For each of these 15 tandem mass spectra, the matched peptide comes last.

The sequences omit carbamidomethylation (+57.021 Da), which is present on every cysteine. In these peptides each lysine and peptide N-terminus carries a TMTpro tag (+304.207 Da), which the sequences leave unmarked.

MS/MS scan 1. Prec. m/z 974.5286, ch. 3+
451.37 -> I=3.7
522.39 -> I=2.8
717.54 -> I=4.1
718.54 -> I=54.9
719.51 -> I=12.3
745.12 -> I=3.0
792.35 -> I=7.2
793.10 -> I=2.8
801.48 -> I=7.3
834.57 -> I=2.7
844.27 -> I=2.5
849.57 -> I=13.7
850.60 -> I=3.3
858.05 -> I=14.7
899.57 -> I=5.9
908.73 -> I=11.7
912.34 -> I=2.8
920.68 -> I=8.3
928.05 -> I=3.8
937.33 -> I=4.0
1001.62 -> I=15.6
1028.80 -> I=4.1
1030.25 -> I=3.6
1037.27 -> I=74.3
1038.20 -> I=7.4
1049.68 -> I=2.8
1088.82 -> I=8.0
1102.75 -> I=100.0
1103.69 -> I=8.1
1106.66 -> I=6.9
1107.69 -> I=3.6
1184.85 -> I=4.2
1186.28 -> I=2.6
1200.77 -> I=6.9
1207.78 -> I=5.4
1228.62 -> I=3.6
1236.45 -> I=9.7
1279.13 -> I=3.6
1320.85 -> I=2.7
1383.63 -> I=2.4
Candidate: VIEGHSMVDESLITGEAMPVAK
Confidence in the match: highly likely
Chemical formula: C115[13C]14H215N27[15N]4O40S2 | Calculated monoisotopic mass: 2920.5535 Da | Share of listed intensity explained: 84% | Cleavages seen: 10 of 21
Matched peaks: 1102.75 is b18++, 1037.27 is b17++, 718.54 is y4, 1001.62 is b16++, 858.05 is b13++, 849.57 is y5, 719.51 is y4 isotope, 908.73 is b14++, 1236.45 is b21++, 920.68 is y6, 801.48 is b12++, 1200.77 is b20++, 1106.66 is y8, 1207.78 is y9, 717.54 is y11++, 937.33 is b15++, 928.05 is b15-H2O++, 451.37 is y1, 1107.69 is y8 isotope, 850.60 is y5 isotope, 745.12 is b11++, 1049.68 is y7, 522.39 is y2, 1320.85 is y10

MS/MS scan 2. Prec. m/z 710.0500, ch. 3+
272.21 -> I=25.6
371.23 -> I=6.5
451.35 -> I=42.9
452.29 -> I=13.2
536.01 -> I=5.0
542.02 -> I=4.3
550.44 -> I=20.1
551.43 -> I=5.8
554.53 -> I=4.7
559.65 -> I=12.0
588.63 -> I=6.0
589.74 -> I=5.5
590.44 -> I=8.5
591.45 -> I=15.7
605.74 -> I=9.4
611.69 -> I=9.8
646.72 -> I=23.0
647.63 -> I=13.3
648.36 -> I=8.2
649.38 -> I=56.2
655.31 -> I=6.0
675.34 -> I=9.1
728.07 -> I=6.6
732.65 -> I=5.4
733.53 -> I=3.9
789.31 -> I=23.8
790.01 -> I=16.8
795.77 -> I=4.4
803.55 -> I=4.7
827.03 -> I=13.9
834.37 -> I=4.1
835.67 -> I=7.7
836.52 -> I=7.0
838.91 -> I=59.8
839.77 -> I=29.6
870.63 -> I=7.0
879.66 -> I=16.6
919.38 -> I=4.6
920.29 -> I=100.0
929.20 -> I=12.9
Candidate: VAAEFLFVLCSESVPR
Confidence in the match: highly likely
Chemical formula: C91[13C]7H155N21[15N]2O27S | Calculated monoisotopic mass: 2127.1359 Da | Share of listed intensity explained: 32% | Cleavages seen: 5 of 15
Matched peaks: 920.29 is b14-H2O++, 272.21 is y2, 879.66 is b13++, 591.45 is b8++, 929.20 is b14++, 675.34 is b4, 648.36 is b9++, 870.63 is b13-H2O++, 371.23 is y3, 834.37 is y7

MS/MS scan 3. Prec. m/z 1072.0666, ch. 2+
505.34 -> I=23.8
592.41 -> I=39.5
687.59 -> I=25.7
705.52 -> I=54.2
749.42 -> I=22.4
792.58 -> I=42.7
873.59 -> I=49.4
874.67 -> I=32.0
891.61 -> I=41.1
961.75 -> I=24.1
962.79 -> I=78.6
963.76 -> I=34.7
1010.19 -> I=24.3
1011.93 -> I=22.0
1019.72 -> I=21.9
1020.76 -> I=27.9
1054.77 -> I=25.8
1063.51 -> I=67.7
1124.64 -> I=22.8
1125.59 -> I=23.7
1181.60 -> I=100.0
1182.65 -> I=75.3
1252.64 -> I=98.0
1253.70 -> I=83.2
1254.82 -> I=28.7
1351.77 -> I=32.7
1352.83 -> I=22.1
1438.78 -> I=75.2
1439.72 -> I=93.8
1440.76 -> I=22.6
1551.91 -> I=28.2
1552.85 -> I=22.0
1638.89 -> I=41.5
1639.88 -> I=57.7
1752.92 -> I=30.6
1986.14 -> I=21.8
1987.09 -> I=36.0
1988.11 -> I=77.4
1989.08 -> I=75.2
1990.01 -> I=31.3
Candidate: SISISVAGGGGGFGAAGGFGGR
Confidence in the match: highly likely
Chemical formula: C87[13C]7H148N26[15N]2O29 | Calculated monoisotopic mass: 2142.1143 Da | Share of listed intensity explained: 65% | Cleavages seen: 8 of 21
Matched peaks: 1181.60 is y15, 1252.64 is y16, 1253.70 is y16 isotope, 962.79 is b7, 1182.65 is y15 isotope, 1438.78 is y18, 1063.51 is precursor-H2O++, 705.52 is b4, 873.59 is b6-H2O, 792.58 is b5, 1638.89 is y20, 891.61 is b6, 592.41 is b3, 963.76 is b7 isotope, 1351.77 is y17, 874.67 is b6-H2O isotope, 1551.91 is y19, 687.59 is b4-H2O, 505.34 is b2, 1124.64 is y14, 749.42 is y9, 1352.83 is y17 isotope, 1552.85 is y19 isotope, 1019.72 is b8

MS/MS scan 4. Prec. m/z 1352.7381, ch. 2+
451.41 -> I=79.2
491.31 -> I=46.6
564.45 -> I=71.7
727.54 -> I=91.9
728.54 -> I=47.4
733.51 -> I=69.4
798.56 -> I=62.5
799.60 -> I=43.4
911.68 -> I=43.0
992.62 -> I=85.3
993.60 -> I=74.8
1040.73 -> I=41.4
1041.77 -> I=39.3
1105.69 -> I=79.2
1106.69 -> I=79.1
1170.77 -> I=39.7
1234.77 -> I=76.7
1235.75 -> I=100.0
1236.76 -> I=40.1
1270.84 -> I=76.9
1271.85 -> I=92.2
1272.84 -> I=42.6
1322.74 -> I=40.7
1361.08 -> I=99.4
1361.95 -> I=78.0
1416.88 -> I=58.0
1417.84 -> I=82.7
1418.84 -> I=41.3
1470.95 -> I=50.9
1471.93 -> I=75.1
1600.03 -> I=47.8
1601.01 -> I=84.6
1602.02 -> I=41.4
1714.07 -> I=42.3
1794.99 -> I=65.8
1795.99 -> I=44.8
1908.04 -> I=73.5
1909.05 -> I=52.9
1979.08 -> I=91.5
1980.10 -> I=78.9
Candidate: ADLEMQIESLTEELAYLK
Confidence in the match: almost certain
Chemical formula: C108[13C]14H200N22[15N]4O39S | Calculated monoisotopic mass: 2703.4538 Da | Share of listed intensity explained: 45% | Cleavages seen: 12 of 17
Matched peaks: 727.54 is y3, 992.62 is b6, 1417.84 is b10-NH3, 451.41 is y1, 1105.69 is b7, 1270.84 is y8, 1234.77 is b8, 564.45 is y2, 733.51 is b4, 798.56 is y4, 1416.88 is b10-H2O, 1470.95 is y10, 1600.03 is y11, 728.54 is y3 isotope, 491.31 is b2, 911.68 is y5, 1040.73 is y6, 1418.84 is b10-NH3 isotope

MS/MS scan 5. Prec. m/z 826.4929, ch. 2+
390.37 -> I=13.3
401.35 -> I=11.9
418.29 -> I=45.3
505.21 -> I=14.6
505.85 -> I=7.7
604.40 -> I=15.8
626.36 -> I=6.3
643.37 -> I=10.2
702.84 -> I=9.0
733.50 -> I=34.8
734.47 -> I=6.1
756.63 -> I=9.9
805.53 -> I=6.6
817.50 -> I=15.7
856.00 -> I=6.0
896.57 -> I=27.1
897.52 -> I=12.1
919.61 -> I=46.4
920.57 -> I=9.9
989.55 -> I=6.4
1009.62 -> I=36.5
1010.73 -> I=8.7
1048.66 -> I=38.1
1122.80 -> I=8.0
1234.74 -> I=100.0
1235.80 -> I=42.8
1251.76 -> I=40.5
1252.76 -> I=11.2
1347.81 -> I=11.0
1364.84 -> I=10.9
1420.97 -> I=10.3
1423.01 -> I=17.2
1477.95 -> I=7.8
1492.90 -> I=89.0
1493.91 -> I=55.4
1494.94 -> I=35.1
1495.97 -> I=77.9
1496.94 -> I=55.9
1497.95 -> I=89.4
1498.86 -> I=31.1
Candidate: LWEYLLELLR
Confidence in the match: almost certain
Chemical formula: C74[13C]7H127N15[15N]2O19 | Calculated monoisotopic mass: 1650.9670 Da | Share of listed intensity explained: 53% | Cleavages seen: 9 of 9
Matched peaks: 1234.74 is y9, 919.61 is y7, 418.29 is b1, 1235.80 is y9 isotope, 1251.76 is b7, 1048.66 is y8, 1009.62 is b5, 733.50 is b3, 896.57 is b4, 604.40 is b2, 817.50 is precursor-H2O++, 390.37 is a1, 897.52 is b4 isotope, 401.35 is y3, 1252.76 is b7 isotope, 1347.81 is b8-NH3, 1364.84 is b8, 643.37 is y5, 756.63 is y6, 920.57 is y7 isotope, 1010.73 is b5 isotope, 1122.80 is b6, 1477.95 is b9, 626.36 is y5-NH3, 734.47 is b3 isotope

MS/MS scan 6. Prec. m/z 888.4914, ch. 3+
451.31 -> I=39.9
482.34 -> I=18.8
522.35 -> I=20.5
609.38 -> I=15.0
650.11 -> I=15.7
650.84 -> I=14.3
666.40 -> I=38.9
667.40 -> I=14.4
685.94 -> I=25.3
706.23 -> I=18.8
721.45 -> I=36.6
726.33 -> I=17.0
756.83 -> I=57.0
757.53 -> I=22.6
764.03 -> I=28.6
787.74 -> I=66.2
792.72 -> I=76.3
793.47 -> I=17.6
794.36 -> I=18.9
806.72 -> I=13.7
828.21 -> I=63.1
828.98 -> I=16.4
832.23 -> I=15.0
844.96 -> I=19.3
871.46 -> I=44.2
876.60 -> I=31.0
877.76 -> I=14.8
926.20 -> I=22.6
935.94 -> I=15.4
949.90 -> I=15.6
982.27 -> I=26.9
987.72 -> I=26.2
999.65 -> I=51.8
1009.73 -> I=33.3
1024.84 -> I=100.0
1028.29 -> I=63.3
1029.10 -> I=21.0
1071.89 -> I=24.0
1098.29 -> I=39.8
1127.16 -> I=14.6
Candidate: LAQQQAAAAAAAAAAASQQGSAK
Confidence in the match: highly likely
Chemical formula: C100[13C]14H193N31[15N]4O37 | Calculated monoisotopic mass: 2662.4648 Da | Share of listed intensity explained: 55% | Cleavages seen: 12 of 22
Matched peaks: 792.72 is b15++, 1028.29 is b20++, 828.21 is b16++, 756.83 is b14++, 999.65 is b19++, 871.46 is b17++, 451.31 is y1, 1098.29 is b22-H2O++, 666.40 is y4, 721.45 is b13++, 1009.73 is y7, 685.94 is b12++, 1071.89 is b21++, 522.35 is y2, 794.36 is y5, 609.38 is y3, 667.40 is y4 isotope, 650.84 is b11++

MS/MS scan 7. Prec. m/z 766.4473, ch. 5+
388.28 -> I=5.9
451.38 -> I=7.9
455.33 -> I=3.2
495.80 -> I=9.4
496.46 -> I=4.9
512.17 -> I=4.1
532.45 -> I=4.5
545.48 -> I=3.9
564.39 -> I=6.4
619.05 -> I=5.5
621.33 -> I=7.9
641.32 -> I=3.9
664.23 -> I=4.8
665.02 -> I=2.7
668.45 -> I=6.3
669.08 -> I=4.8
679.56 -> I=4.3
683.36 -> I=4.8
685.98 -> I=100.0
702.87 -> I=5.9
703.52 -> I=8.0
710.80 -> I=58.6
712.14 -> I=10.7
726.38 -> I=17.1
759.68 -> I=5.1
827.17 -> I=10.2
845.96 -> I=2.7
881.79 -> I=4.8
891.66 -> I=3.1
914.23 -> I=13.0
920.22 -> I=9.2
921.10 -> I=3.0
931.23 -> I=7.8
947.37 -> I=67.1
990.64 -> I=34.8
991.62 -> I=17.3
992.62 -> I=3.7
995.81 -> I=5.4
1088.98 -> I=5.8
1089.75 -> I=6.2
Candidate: LKGDVDVSLPEVEGEMKVPDVDIK
Confidence in the match: almost certain
Chemical formula: C146[13C]28H291N31[15N]8O52S | Calculated monoisotopic mass: 3827.1748 Da | Share of listed intensity explained: 45% | Cleavages seen: 12 of 23
Matched peaks: 947.37 is b18+++, 990.64 is y6, 991.62 is y6 isotope, 914.23 is b17+++, 712.14 is b8++, 827.17 is y9++, 495.80 is y6++, 920.22 is y11++, 451.38 is y1, 931.23 is b12++, 564.39 is y2, 668.45 is b7++, 619.05 is b6++, 995.81 is b13++, 679.56 is y3, 545.48 is y7++, 891.66 is y10++

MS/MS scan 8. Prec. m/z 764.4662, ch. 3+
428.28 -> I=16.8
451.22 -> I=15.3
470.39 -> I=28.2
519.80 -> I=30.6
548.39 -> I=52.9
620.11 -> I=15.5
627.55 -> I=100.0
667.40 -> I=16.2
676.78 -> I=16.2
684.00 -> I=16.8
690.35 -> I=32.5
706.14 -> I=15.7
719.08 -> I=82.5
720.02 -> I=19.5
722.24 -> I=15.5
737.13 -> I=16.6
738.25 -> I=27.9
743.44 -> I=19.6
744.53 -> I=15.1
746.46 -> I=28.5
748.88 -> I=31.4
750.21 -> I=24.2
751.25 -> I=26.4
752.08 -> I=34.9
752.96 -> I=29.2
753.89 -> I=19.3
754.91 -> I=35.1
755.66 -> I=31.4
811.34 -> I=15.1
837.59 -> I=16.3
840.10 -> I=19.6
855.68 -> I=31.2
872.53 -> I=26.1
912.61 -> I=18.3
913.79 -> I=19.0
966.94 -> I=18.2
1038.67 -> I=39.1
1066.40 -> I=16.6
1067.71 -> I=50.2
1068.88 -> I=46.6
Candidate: SKDVPPFGPPIPK
Confidence in the match: almost certain
Chemical formula: C90[13C]21H178N18[15N]6O26 | Calculated monoisotopic mass: 2290.3871 Da | Share of listed intensity explained: 43% | Cleavages seen: 6 of 12
Matched peaks: 627.55 is y9++, 719.08 is b8++, 548.39 is y2, 1038.67 is b4, 690.35 is b7++, 855.68 is y5, 519.80 is b4++, 470.39 is b3++, 872.53 is b11++, 912.61 is y6, 428.28 is y5++, 837.59 is y5-H2O, 451.22 is y1

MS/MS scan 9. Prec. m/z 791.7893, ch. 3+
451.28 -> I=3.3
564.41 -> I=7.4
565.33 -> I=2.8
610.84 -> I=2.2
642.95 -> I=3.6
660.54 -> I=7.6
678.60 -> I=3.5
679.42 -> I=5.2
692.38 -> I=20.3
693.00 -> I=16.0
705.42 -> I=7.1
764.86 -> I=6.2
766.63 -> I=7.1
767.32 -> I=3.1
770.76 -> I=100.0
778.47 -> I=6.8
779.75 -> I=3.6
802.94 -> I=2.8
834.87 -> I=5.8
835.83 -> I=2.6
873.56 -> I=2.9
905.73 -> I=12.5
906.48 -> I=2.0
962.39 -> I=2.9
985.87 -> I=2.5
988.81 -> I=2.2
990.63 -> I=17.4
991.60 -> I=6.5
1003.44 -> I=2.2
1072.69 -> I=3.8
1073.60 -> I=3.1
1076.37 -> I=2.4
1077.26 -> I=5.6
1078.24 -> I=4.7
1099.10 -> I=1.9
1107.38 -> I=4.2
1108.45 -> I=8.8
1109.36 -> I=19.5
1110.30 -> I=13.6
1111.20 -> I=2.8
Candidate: VEGDM[+15.9949]KVPDVDIK
Confidence in the match: almost certain
Chemical formula: C86[13C]21H180N18[15N]6O32S | Calculated monoisotopic mass: 2372.3443 Da | Share of listed intensity explained: 27% | Cleavages seen: 7 of 12
Matched peaks: 692.38 is b7++, 990.63 is y6, 905.73 is b11++, 564.41 is y2, 705.42 is b4, 778.47 is y4, 991.60 is y6 isotope, 679.42 is y3, 642.95 is b6++, 451.28 is y1, 565.33 is y2 isotope

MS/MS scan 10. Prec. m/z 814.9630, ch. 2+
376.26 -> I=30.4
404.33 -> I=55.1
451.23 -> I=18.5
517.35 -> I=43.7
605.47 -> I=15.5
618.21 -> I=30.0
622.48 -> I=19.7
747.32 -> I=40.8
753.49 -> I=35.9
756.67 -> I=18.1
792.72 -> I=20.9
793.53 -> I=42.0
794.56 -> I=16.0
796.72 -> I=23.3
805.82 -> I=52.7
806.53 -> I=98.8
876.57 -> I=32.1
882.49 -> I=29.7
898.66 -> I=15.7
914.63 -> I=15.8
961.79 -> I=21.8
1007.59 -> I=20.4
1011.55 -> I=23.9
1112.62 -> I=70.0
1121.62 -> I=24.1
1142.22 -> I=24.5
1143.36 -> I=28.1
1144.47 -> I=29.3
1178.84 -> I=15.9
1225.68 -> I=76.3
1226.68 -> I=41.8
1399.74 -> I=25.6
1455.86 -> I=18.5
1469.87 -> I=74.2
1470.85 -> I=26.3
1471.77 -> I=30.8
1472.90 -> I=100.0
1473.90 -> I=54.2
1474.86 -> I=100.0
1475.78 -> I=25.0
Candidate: VITEEMNGK
Confidence in the match: almost certain
Chemical formula: C58[13C]14H123N13[15N]4O22S | Calculated monoisotopic mass: 1627.9100 Da | Share of listed intensity explained: 40% | Cleavages seen: 8 of 8
Matched peaks: 1225.68 is y8, 1112.62 is y7, 404.33 is b1, 805.82 is precursor-H2O++, 517.35 is b2, 1226.68 is y8 isotope, 753.49 is y4, 876.57 is b5, 376.26 is a1, 882.49 is y5, 1121.62 is b7, 1011.55 is y6, 1007.59 is b6, 622.48 is y3, 451.23 is y1, 605.47 is y3-NH3

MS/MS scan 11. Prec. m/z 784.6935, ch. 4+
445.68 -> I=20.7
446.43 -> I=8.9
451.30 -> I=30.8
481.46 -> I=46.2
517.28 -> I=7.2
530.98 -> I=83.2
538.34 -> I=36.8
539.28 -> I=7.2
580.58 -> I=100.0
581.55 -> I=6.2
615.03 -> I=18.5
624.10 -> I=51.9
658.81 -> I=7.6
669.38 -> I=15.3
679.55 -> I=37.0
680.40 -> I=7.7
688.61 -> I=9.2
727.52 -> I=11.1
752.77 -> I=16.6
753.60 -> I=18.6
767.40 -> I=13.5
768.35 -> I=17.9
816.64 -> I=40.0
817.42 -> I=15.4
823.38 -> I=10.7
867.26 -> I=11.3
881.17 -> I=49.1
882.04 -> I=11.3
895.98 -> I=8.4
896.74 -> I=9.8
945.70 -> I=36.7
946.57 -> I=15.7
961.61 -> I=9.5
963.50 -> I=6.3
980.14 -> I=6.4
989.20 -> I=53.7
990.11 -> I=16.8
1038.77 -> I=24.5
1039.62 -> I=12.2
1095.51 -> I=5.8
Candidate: LVPLYAVVSEEPIYIVTEFMSK
Confidence in the match: almost certain
Chemical formula: C136[13C]14H237N25[15N]4O40S | Calculated monoisotopic mass: 3134.7474 Da | Share of listed intensity explained: 51% | Cleavages seen: 11 of 21
Matched peaks: 530.98 is b7++, 989.20 is y14++, 881.17 is y12++, 481.46 is b6++, 816.64 is y11++, 538.34 is y2, 945.70 is y13++, 451.30 is y1, 1038.77 is y15++, 669.38 is y3, 727.52 is b4, 961.61 is b6, 688.61 is b10++, 539.28 is y2 isotope, 517.28 is b2, 980.14 is y14-H2O++

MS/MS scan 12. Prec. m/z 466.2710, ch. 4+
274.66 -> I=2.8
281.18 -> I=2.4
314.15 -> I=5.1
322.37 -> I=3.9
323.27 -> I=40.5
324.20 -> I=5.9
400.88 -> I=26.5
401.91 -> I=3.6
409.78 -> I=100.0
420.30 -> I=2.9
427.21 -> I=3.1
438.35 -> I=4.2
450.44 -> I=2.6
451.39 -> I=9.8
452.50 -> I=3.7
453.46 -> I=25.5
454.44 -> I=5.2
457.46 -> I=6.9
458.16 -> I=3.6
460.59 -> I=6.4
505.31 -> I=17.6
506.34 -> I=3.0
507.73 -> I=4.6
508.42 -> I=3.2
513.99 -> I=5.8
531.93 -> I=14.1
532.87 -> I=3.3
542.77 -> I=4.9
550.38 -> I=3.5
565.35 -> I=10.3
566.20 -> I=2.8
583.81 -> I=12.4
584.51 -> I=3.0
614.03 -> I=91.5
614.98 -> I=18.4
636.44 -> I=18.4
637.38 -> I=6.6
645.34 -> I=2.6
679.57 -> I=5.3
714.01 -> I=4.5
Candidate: ISMPDVDLHVK
Confidence in the match: almost certain
Chemical formula: C71[13C]14H142N16[15N]4O23S | Calculated monoisotopic mass: 1861.0629 Da | Share of listed intensity explained: 67% | Cleavages seen: 6 of 10
Matched peaks: 409.78 is y8+++, 614.03 is y8++, 400.88 is y4++, 453.46 is y9+++, 636.44 is b3, 505.31 is b2, 531.93 is b7++, 565.35 is y7++, 451.39 is y1, 637.38 is b3 isotope, 679.57 is y9++, 452.50 is y1 isotope, 550.38 is y2, 506.34 is b2 isotope

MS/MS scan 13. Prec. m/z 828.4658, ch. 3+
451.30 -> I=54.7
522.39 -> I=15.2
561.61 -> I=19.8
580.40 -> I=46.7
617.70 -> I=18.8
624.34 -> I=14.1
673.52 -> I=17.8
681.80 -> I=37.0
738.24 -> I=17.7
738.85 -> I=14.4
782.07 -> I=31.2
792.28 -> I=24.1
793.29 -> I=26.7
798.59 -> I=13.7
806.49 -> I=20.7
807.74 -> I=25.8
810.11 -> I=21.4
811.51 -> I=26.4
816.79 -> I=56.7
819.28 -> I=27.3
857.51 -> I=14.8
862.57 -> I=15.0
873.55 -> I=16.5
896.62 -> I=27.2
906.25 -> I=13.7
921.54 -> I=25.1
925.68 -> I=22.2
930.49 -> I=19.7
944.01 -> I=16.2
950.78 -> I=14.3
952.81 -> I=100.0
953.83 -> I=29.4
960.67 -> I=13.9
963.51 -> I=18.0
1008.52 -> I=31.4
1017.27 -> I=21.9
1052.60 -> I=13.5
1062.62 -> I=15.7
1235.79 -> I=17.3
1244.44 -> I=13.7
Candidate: TPAVSISCLELSNNLEK
Confidence in the match: almost certain
Chemical formula: C95[13C]14H185N23[15N]4O35S | Calculated monoisotopic mass: 2482.3598 Da | Share of listed intensity explained: 43% | Cleavages seen: 9 of 16
Matched peaks: 952.81 is b15++, 451.30 is y1, 580.40 is y2, 681.80 is b10++, 1008.52 is y6, 782.07 is b12++, 921.54 is y5, 1017.27 is b16++, 673.52 is b4 or y9-H2O++, 873.55 is b6, 862.57 is y12++, 960.67 is b7, 906.25 is y13++

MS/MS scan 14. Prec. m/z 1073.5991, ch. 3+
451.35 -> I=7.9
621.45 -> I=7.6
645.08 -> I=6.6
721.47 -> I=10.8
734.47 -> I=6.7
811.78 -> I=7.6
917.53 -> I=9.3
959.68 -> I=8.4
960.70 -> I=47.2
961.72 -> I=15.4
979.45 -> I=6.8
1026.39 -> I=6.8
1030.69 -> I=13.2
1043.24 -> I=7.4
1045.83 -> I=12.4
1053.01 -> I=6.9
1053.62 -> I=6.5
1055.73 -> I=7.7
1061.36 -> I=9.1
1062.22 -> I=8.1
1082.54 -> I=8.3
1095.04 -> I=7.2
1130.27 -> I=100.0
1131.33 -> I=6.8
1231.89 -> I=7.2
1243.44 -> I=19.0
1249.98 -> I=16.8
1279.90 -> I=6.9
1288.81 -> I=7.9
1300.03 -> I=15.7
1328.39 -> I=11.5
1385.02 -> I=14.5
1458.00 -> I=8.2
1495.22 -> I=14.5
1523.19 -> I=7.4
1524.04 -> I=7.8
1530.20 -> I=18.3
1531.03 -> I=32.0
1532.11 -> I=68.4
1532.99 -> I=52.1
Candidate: GEETPVIVGSALCALEGRDPELGLK
Confidence in the match: almost certain
Chemical formula: C128[13C]14H238N32[15N]4O45S | Calculated monoisotopic mass: 3217.7514 Da | Share of listed intensity explained: 58% | Cleavages seen: 13 of 24
Matched peaks: 1130.27 is b19++, 960.70 is y6, 1531.03 is y11, 1243.44 is b21++, 1249.98 is y21++, 1300.03 is b22++, 961.72 is y6 isotope, 1385.02 is b24++, 1030.69 is b7, 1045.83 is y17++, 1328.39 is b23++, 721.47 is b4, 917.53 is b6, 1458.00 is b12, 451.35 is y1, 1288.81 is y9, 621.45 is y3, 1231.89 is y8, 734.47 is y4, 645.08 is y9++

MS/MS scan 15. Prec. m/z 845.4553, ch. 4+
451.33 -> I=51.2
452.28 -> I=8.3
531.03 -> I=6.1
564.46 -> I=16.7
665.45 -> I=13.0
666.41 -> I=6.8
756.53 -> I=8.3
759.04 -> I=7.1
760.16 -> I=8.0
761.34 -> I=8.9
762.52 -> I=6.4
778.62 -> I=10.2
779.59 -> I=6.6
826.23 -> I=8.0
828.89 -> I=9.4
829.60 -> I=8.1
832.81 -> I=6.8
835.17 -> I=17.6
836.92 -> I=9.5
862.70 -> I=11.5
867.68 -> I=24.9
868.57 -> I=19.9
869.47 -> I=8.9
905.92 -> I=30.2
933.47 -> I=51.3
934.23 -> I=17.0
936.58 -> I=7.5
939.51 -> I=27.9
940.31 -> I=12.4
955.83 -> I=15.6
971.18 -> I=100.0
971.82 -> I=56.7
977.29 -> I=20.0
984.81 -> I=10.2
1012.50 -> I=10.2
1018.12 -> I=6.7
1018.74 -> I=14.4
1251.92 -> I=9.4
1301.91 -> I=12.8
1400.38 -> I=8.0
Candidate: HTGPGLLSMANQGQNTNNSQFVITLK
Confidence in the match: highly likely
Chemical formula: C134[13C]14H242N38[15N]4O45S | Calculated monoisotopic mass: 3377.8011 Da | Share of listed intensity explained: 27% | Cleavages seen: 7 of 25
Matched peaks: 451.33 is y1, 905.92 is b15++ or y13++, 867.68 is b6, 564.46 is y2, 665.45 is y3, 778.62 is y4, 1251.92 is b21++, 756.53 is b12++, 452.28 is y1 isotope, 666.41 is y3 isotope, 779.59 is y4 isotope

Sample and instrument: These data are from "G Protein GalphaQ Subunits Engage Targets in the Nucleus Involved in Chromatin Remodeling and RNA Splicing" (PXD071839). This sample is of Homo sapiens origin. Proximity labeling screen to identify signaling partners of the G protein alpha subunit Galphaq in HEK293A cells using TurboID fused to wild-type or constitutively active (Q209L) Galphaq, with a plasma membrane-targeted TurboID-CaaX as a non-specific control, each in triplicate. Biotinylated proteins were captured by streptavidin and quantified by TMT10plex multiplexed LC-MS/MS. Recorded for this sample: strain: HEK293A; material: cells; extract: streptavidin pulldown of biotinylated proteins; multiplexed conditions: Galphaq(Q209L)-TurboID, Galphaq(wild type)-TurboID, TurboID-CaaX control. Protease for the digest: trypsin. Spectra from Orbitrap Fusion, fragmentation method CID. Fragment masses are of low resolution, good to about 0.5 m/z.